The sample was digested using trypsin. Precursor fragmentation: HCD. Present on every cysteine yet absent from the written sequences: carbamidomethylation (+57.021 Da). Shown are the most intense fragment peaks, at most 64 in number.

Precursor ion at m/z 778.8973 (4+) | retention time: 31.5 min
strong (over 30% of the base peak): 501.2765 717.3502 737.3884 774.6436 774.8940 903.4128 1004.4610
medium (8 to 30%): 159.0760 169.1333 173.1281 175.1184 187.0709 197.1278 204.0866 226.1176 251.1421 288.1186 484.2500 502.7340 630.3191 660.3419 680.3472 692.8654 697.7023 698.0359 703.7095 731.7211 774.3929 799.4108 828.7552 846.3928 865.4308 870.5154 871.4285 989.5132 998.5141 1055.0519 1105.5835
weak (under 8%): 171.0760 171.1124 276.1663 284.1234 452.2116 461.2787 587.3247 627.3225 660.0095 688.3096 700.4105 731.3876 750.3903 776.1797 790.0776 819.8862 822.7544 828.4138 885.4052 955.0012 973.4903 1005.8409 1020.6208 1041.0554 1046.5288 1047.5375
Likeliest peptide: VPADIRILAAQGCKVDNSSLTGESEPQTR (fairly confident, 90%)
Molecular formula: C129H218N40O47S
Calculated mass: 3111.5619 Da
Mass error: -0.6 ppm
Explained intensity: 74%
Cleavages seen: 12 of 28
Order taken from the database: V1-P2, A3-A10, Q11-S18, P26-Q27
Ions assigned: 159.0760 [int TG], 169.1333 [a2+], 175.1184 [y1+], 187.0709 [int AD], 197.1278 [b2+], 226.1176 [int PQ], 251.1421 [y4++], 276.1663 [y2+], 284.1234 [int PAD], 288.1186 [int TGE], 452.2116 [y8++], 484.2500 [y4-NH3+], 501.2765 [y4+], 502.7340 [y9++], 630.3191 [y5+], 703.7095 [b20+++], 717.3502 [y6+], 737.3884 [b21+++], 774.3929 [precursor-H2O++++], 774.6436 [precursor-NH3++++], 774.8940 [precursor-NH3++++ 13C], 799.4108 [b23+++], 828.4138 [b24+++], 828.7552 [b24+++ 13C], 846.3928 [y7+], 871.4285 [b25+++], 885.4052 [y8-H2O+], 903.4128 [y8+], 955.0012 [b18++], 989.5132 [b19-H2O++], 998.5141 [b19++], 1004.4610 [y9+], 1020.6208 [b10+], 1055.0519 [b20++], 1105.5835 [b21++]